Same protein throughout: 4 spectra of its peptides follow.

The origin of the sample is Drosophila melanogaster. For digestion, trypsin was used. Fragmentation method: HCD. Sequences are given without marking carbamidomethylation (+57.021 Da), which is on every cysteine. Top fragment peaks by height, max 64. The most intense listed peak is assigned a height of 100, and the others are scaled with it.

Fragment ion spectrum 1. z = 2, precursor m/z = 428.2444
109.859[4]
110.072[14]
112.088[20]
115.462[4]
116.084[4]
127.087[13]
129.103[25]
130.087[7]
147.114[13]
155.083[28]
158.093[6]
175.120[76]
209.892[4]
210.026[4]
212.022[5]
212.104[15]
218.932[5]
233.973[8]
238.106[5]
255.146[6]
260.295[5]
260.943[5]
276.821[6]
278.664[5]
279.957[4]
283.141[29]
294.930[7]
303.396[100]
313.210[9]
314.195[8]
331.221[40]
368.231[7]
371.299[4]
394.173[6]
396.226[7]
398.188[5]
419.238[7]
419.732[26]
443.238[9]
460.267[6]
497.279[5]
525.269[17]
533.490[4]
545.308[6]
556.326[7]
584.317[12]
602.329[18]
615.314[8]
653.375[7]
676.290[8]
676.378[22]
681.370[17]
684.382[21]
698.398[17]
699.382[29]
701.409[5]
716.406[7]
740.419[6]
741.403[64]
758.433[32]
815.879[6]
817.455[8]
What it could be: {"PGGAIERR": 0.99}
Explained peaks:
175.120  y1
741.403  y7-NH3
331.221  y2
758.433  y7
283.141  b4
155.083  b2
419.732  prec-NH3²⁺
684.382  y6-NH3
112.088  imm. R-NH3
525.269  b6
681.370  b7
212.104  b3
127.087  a2
313.210  y2-H2O
443.238  y3-NH3
314.195  y2-NH3
419.238  prec-H2O²⁺
556.326  y4-NH3
368.231  a5
396.226  b5
653.375  a7
460.267  y3
158.093  y1-NH3
740.419  y7-H2O
255.146  a4
701.409  y6
278.664  y4-NH3²⁺

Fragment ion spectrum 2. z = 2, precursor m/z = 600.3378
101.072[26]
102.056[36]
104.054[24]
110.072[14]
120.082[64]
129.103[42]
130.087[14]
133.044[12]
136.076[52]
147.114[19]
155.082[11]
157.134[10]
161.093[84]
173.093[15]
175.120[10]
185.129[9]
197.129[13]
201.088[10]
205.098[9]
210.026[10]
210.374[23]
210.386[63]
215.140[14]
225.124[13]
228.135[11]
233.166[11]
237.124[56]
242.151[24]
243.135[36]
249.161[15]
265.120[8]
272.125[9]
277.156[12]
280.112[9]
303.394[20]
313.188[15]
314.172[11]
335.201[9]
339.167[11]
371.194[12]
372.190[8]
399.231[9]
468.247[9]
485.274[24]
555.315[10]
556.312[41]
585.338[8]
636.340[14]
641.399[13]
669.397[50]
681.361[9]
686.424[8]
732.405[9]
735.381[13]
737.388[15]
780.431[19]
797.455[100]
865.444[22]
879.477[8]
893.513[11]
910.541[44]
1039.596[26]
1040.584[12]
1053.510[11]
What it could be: {"KENIALQLEAA": 0.99}
Explained peaks:
797.455  b7
161.093  y2
669.397  b6
910.541  b8
556.312  b5
102.056  imm. E
101.072  imm. Q
485.274  b4
780.431  b7-NH3
313.188  int(ALQ)
641.399  a6
371.194  int(QLE)
314.172  int(LEA)
893.513  b8-NH3
335.201  b6²⁺
399.231  b7²⁺
272.125  y3-H2O
468.247  b4-NH3
372.190  b3

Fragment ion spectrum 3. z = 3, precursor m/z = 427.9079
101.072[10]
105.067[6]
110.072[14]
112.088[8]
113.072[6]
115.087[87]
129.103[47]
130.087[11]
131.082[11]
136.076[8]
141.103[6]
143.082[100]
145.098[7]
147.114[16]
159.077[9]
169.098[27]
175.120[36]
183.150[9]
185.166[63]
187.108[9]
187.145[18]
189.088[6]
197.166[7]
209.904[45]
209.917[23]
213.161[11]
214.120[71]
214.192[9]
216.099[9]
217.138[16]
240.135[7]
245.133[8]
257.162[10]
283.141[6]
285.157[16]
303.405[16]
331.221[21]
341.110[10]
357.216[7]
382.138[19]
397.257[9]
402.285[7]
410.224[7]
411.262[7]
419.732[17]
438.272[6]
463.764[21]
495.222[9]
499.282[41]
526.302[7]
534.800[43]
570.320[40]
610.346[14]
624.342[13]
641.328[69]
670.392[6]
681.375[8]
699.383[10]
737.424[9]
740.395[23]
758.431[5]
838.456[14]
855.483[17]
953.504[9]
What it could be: {"AAAAAAPGGAIERR": 0.99}
Explained peaks:
143.082  b2
115.087  a2
214.120  b3
534.800  y11²⁺
499.282  y10²⁺
570.320  y12²⁺
175.120  y1
169.098  int(AP)
463.764  y9²⁺
331.221  y2
855.483  y8
419.732  y8-NH3²⁺
285.157  b4
838.456  y8-NH3
257.162  a4
112.088  imm. R-NH3
240.135  int(AAP)
141.103  int(AP-CO)
283.141  int(APGG)
758.431  y7

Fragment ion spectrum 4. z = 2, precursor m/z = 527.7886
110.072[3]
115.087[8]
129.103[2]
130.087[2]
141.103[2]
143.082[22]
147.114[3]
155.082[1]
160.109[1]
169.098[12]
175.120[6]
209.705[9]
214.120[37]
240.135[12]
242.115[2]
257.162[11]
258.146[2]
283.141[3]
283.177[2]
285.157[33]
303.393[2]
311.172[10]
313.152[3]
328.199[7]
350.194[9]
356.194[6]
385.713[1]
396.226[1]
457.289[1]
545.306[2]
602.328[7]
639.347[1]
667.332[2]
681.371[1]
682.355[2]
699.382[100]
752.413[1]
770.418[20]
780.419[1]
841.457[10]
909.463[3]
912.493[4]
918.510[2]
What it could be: {"AAAAAPGGAIER": 0.99}
Explained peaks:
699.382  y7
214.120  b3
285.157  b4
143.082  b2
770.418  y8
169.098  int(AP)
240.135  int(AAP)
257.162  a4
841.457  y9
311.172  int(AAAP)
350.194  y7²⁺
115.087  a2
602.328  y6
328.199  a5
356.194  b5
175.120  y1
912.493  y10
283.141  int(APGG)
682.355  y7-NH3
545.306  y5
141.103  int(AP-CO)
396.226  int(PGGAI)
385.713  y8²⁺
752.413  y8-H2O
681.371  y7-H2O
155.082  int(PG)

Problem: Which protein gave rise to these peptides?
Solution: ATP synthase subunit b, mitochondrial (ATPsynB, Q94516).

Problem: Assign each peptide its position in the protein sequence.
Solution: AAAAAAPGGAIERR (22-35), AAAAAPGGAIER (23-34), PGGAIERR (28-35), KENIALQLEAA (161-171).

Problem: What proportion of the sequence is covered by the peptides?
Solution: covered=25; length=243 residues; coverage=10%